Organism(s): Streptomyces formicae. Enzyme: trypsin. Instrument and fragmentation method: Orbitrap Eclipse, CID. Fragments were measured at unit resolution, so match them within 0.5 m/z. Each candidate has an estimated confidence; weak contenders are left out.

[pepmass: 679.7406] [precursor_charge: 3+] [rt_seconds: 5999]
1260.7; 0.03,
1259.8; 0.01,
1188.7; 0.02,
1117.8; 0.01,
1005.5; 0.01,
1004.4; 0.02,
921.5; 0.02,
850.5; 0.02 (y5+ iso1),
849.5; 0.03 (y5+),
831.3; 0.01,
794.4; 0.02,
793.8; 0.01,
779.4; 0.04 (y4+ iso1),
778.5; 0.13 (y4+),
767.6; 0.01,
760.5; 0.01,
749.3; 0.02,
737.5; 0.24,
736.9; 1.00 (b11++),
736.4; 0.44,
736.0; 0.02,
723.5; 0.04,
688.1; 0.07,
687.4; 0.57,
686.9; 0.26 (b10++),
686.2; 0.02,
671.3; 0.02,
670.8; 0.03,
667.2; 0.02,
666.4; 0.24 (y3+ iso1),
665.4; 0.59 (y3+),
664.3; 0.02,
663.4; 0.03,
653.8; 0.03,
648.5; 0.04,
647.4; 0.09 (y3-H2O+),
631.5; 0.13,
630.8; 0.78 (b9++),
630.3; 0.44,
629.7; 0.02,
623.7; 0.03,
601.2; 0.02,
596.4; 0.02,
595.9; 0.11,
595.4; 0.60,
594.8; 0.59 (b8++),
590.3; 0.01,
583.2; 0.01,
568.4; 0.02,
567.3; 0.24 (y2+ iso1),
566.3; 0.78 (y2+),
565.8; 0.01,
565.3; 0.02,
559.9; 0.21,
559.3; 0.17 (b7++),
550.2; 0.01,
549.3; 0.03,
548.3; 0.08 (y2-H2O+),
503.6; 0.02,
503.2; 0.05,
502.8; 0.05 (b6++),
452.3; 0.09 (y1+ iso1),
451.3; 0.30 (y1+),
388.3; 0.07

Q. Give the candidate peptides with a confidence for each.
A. [+304.2071]-QIISEELAAIVDK[+304.2071], 99%